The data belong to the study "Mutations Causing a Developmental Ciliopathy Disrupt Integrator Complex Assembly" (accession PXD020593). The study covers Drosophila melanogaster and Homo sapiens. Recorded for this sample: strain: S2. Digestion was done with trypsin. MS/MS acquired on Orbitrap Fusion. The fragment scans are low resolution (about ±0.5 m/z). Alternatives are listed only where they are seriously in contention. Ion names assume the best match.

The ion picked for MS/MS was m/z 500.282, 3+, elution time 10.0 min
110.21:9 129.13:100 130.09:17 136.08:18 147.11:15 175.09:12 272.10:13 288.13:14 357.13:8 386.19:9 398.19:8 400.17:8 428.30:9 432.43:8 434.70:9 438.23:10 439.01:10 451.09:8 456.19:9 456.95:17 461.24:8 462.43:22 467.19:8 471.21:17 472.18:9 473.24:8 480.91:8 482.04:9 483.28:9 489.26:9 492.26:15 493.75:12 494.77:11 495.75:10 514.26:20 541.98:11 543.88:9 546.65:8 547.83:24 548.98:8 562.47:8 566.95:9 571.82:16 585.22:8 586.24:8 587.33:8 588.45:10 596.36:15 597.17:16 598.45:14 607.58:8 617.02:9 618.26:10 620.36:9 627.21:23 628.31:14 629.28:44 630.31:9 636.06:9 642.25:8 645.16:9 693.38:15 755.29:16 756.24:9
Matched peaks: 175.09 [y1 +R]; 272.10 [y2 +P]; 400.17 [y3 +K]; 514.26 [y4 +N]; 571.82 [y11^2+]; 629.28 [y12^2+ +N(deam)]; 693.38 [y13^2+ +K]; 357.13 [b3 +LKN(deam)]; 386.19 [a4]; 471.21 [b5 or y8^2+]
Sequence: LKN(deam)GGSSVQLNKPR [firm, 98%]
PTMs: deamidation on N3; Intensity explained: 19%; Protein match: SD06626p (Chro, Q8T9D1); Location: 407-420; Residues the ladder does not order: G4-L10